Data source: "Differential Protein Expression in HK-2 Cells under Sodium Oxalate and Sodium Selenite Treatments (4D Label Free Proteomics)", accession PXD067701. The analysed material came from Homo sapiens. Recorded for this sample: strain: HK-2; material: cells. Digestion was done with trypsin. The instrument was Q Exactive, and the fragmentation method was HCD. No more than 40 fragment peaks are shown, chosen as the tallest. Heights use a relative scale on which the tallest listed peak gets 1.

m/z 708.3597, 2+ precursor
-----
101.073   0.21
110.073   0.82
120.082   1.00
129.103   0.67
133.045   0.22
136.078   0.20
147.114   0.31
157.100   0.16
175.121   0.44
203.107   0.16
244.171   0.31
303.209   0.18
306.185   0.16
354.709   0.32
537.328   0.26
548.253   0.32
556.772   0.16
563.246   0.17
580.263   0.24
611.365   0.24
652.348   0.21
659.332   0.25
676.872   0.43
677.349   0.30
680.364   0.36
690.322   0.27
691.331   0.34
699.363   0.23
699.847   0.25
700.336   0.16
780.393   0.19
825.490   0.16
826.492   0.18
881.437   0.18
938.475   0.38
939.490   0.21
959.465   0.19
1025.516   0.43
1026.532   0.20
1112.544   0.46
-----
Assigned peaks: 110.07 immonium H, 120.08 immonium F, 129.10 a2, 147.11 y1, 157.10 b2, 303.21 y3, 537.33 y5, 548.25 b11-H2O²⁺, 556.77 y11²⁺, 699.85 precursor-NH3²⁺, 780.39 y7, 881.44 y8, 938.48 y9, 1025.52 y10, 1112.54 y11
Proposed sequence: VGFSSGTENPHGVK 99%
Molecular formula: C61H94N18O21 | Monoisotopic mass: 1414.6841 Da | Mass error: +14.7 ppm | Matched intensity: 48% | Bond coverage: 9 of 13 | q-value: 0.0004 | Protein match: Prolyl 3-hydroxylase 1 (P3H1, Q32P28) | Order not fixed by the main ion series: V1-G2, E8-N9, P10-H11, G12-V13